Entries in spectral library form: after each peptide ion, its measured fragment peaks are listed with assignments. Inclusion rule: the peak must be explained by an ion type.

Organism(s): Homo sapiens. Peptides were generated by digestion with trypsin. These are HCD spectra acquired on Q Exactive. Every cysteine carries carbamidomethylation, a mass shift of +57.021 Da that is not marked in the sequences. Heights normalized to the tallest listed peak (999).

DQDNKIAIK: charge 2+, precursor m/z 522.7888
129.102 : 769 y1-H2O
130.086 : 577 y1-NH3
147.113 : 999 y1
226.082 : 76 b2-H2O
227.066 : 177 b2-NH3
242.186 : 45 y2-H2O
244.093 : 269 b2
260.197 : 385 y2
331.233 : 271 y3
342.093 : 45 b3-NH3
343.731 : 49 y6(2+)
359.120 : 84 b3
401.244 : 43 y7(2+)
426.306 : 45 y4-H2O
444.317 : 164 y4
456.269 : 152 y8-H2O(2+)
456.760 : 257 y8-NH3(2+)
465.274 : 76 y8(2+)
471.256 : 64 DNKI internal
473.162 : 46 b4
513.779 : 48 precursor-H2O(2+)
514.275 : 90 precursor-NH3(2+)
572.412 : 93 y5
583.245 : 46 b5-H2O
584.228 : 79 b5-NH3
601.256 : 69 b5
686.452 : 170 y6
696.329 : 130 b6-H2O
697.319 : 48 b6-NH3
714.340 : 201 b6
768.351 : 115 b7-NH3
785.378 : 325 b7
801.481 : 550 y7
898.461 : 91 b8
Confidence in the match: 99%

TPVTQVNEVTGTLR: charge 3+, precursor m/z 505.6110
101.071 : 53 immonium Q
102.055 : 110 immonium E
171.112 : 43 a2
175.119 : 214 y1
183.113 : 52 VT-H2O internal
187.144 : 212 TL-CO internal
199.108 : 54 b2
201.123 : 82 VT internal
215.139 : 45 TL internal
226.082 : 50 NE-H2O internal
230.113 : 50 TQ internal
244.092 : 66 NE internal
271.176 : 60 y2-NH3
274.163 : 36 y5(2+)
288.202 : 147 y2
298.176 : 78 b3
329.181 : 35 VTQ internal
379.209 : 47 y7-H2O(2+)
389.251 : 47 y3
399.219 : 39 b4
426.233 : 54 PVTQ internal
446.271 : 343 y4
509.271 : 91 b5-H2O
527.281 : 198 b5
529.309 : 48 y5-H2O
547.318 : 999 y5
608.340 : 34 b6-H2O
626.350 : 122 b6
646.386 : 198 y6
740.391 : 82 b7
775.428 : 93 y7
851.420 : 36 b8-H2O
869.434 : 161 b8
889.472 : 53 y8
Confidence in the match: 99%

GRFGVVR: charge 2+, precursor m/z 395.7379
112.087 : 149 immonium R-NH3
120.081 : 250 immonium F
158.092 : 309 y1-NH3
175.119 : 948 y1
197.103 : 500 b2-NH3
214.130 : 152 b2
257.160 : 171 y2-NH3
274.187 : 93 y2
289.176 : 53 y5(2+)
344.172 : 45 b3-NH3
358.713 : 285 y6-NH3(2+)
373.256 : 63 y3
387.224 : 114 precursor-NH3(2+)
418.218 : 86 b4
430.277 : 526 y4
489.292 : 307 a5
517.287 : 681 b5
577.344 : 999 y5
588.361 : 508 a6
616.355 : 435 b6
Confidence in the match: 99%

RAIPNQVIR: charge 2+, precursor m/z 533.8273
112.087 : 105 immonium R-NH3
157.108 : 125 y1-H2O
158.092 : 91 y1-NH3
175.119 : 809 y1
211.118 : 111 b2-NH3
212.102 : 56 PN internal
271.176 : 108 y2-NH3
313.234 : 73 a3
340.161 : 61 PNQ internal
340.695 : 110 b6(2+)
341.229 : 183 b3
525.314 : 999 precursor-NH3(2+)
552.322 : 121 b5
680.381 : 267 b6
709.397 : 59 y6-NH3
726.422 : 433 y6
751.455 : 126 a7
762.421 : 77 b7-NH3
779.449 : 262 b7
839.508 : 167 y7
864.541 : 236 a8
892.533 : 246 b8
910.544 : 296 y8
Confidence in the match: 99%